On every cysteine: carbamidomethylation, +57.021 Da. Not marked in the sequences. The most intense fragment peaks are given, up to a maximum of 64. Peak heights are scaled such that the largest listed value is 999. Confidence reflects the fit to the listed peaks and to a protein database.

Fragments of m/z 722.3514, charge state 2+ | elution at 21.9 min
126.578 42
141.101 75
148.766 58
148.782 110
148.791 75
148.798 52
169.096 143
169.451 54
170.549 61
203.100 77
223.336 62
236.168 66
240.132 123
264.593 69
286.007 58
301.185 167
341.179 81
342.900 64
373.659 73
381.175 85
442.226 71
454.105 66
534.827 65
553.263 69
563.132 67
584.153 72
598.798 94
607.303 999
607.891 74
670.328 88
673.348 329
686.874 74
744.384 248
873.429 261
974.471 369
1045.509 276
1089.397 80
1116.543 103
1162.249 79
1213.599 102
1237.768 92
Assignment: none found
Observed mass: 1442.688 Da

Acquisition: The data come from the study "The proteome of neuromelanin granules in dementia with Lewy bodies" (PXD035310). Sample source (organism): Homo sapiens. Digestion of the proteins employed trypsin. Precursors were fragmented using HCD; instrument: Orbitrap Fusion Lumos.